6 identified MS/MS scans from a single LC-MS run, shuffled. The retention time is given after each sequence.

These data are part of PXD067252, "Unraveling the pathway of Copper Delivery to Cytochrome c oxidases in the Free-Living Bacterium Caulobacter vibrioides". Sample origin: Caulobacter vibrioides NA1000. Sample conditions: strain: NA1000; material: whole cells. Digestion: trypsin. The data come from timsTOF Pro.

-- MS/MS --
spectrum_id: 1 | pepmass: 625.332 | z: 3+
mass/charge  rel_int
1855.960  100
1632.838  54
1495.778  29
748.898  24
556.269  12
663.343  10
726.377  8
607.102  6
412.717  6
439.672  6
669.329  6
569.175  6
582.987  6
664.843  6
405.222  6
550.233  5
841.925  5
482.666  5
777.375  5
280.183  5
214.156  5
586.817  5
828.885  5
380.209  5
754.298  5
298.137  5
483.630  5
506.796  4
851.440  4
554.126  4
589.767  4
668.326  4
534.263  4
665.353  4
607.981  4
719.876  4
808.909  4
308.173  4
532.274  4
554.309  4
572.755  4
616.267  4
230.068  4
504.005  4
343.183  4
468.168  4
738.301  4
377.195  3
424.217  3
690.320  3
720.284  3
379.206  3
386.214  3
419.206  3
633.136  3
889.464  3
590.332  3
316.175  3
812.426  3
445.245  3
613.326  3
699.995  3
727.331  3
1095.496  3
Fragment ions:
* 214.156 = a2
* 308.173 = int LHG
* 377.195 = y3
* 379.206 = b3
* 412.717 = y7++
* 419.206 = b4-NH3
* 556.269 = y10++
* 663.343 = y12++
* 668.326 = y6
* 719.876 = y13++
* 841.925 = b16-NH3++
* 1495.778 = y14
* 1632.838 = y15
Possible sequences:
#1 QLHGLTIASERPGHAMR (confident, 99%)
Retention time: 25.6 min

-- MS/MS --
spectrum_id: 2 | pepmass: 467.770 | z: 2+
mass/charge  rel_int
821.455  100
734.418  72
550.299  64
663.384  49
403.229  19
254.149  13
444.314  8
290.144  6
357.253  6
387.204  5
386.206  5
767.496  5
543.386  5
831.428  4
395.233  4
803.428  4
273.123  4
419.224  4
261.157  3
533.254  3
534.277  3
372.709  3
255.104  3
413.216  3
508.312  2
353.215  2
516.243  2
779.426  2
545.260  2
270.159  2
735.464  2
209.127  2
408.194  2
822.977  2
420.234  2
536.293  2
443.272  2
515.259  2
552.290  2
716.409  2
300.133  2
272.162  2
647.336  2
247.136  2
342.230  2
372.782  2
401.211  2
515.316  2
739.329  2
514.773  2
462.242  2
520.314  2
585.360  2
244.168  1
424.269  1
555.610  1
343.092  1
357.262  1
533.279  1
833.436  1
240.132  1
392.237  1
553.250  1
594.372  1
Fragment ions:
* 244.168 = a3
* 254.149 = b3-H2O
* 272.162 = b3
* 273.123 = y2-NH3
* 290.144 = y2
* 386.206 = y3-NH3
* 403.229 = y3
* 533.279 = y4-NH3
* 550.299 = y4
* 663.384 = y5
* 716.409 = y6-H2O
* 734.418 = y6
* 803.428 = y7-H2O
* 821.455 = y7
Possible sequences:
#1 LSALFLDR (confident, 99%)
Retention time: 37.5 min

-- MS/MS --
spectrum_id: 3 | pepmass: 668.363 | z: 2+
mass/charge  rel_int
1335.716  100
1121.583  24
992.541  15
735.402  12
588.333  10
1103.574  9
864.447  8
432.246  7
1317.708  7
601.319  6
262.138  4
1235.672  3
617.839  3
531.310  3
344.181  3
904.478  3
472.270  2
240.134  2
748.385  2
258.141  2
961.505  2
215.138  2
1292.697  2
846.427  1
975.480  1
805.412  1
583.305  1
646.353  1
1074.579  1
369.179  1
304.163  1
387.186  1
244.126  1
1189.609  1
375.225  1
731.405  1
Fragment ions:
* 215.138 = b2
* 244.126 = y2-H2O
* 262.138 = y2
* 304.163 = int FGV
* 344.181 = b3
* 369.179 = int EKE-H2O
* 375.225 = y3
* 387.186 = int EKE
* 432.246 = y4
* 472.270 = b4
* 531.310 = y5
* 583.305 = b5-H2O
* 588.333 = y6
* 601.319 = b5
* 617.839 = y11++
* 735.402 = y7
* 748.385 = b6
* 805.412 = b7
* 846.427 = y8-H2O
* 864.447 = y8
* 904.478 = b8
* 961.505 = b9
* 992.541 = y9
* 1074.579 = b10
* 1103.574 = y10-H2O
* 1121.583 = y10
* 1189.609 = b11
* 1335.716 = parent
Possible sequences:
#1 TLEKEFGVGIDK (confident, 99%)
Retention time: 30.1 min

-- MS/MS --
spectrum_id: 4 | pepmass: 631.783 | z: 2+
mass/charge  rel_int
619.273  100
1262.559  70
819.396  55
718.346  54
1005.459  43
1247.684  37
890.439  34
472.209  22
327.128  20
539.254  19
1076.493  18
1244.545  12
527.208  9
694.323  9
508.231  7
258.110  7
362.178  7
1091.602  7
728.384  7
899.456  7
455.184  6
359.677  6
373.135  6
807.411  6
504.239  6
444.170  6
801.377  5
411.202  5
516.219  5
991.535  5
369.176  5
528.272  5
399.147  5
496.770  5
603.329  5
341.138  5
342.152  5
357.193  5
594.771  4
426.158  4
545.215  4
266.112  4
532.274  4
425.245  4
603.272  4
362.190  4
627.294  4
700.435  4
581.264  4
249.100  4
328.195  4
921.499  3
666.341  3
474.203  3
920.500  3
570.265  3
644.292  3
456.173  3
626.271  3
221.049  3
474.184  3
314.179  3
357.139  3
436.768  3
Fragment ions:
* 258.110 = b3
* 359.677 = y5++
* 373.135 = b4
* 426.158 = b5-H2O
* 444.170 = b5
* 455.184 = y3-NH3
* 472.209 = y3
* 527.208 = b6-H2O
* 545.215 = b6
* 594.771 = y10-NH3++
* 603.272 = y10++
* 619.273 = y4
* 626.271 = b7-H2O
* 644.292 = b7
* 718.346 = y5
* 801.377 = y6-H2O
* 819.396 = y6
* 890.439 = y7
* 1005.459 = y8
* 1076.493 = y9
* 1262.559 = parent
Possible sequences:
#1 GEADATVFC(+57.02)HR (confident, 99%)
Retention time: 21.7 min

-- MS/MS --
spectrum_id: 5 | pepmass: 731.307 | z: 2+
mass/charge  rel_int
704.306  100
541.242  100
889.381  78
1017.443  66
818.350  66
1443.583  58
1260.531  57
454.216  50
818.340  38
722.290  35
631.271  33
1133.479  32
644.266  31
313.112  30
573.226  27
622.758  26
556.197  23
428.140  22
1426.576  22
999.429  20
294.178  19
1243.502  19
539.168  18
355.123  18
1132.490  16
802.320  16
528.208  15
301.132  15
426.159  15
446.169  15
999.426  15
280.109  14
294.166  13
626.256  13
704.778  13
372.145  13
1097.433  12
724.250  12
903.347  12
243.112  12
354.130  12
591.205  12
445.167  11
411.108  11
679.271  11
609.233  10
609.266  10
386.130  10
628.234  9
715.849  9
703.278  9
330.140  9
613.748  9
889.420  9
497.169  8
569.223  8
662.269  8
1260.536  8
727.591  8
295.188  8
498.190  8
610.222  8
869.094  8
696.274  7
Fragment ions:
* 294.178 = y2
* 313.112 = b3-NH3
* 330.140 = b3
* 428.140 = b4-NH3
* 445.167 = b4
* 454.216 = y3
* 541.242 = y4
* 556.197 = b5-NH3
* 573.226 = b5
* 626.256 = b6-H2O
* 644.266 = b6
* 679.271 = y11-NH3++
* 704.306 = y5
* 818.350 = y6
* 889.381 = y7
* 999.429 = y8-H2O
* 1017.443 = y8
* 1243.502 = y10-NH3
* 1260.531 = y10
Possible sequences:
#1 SNQDQANYSC(+57.02)FK (confident, 99%)
Retention time: 21.3 min

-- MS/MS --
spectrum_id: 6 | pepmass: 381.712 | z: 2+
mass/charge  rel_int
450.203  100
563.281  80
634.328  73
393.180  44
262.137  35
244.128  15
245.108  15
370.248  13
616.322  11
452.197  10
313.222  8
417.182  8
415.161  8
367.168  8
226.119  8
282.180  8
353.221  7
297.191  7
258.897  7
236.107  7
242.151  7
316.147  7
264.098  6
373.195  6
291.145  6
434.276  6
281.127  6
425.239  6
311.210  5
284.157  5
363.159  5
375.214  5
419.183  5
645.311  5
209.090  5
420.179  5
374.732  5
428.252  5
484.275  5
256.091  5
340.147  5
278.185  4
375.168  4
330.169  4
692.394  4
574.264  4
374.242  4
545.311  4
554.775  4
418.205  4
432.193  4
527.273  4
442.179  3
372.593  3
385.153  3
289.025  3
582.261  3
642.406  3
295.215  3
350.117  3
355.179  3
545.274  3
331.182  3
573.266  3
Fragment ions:
* 242.151 = int ALG
* 244.128 = y2-H2O
* 262.137 = y2
* 295.215 = b3-H2O
* 313.222 = b3
* 353.221 = b4-NH3
* 370.248 = b4
* 373.195 = parent-NH3++
* 375.168 = y3-H2O
* 393.180 = y3
* 417.182 = int LGMD
* 432.193 = y4-H2O
* 450.203 = y4
* 545.274 = y5-H2O
* 563.281 = y5
* 616.322 = b6
* 634.328 = y6
Possible sequences:
#1 KALGMDK (confident, 99%)
Retention time: 12.6 min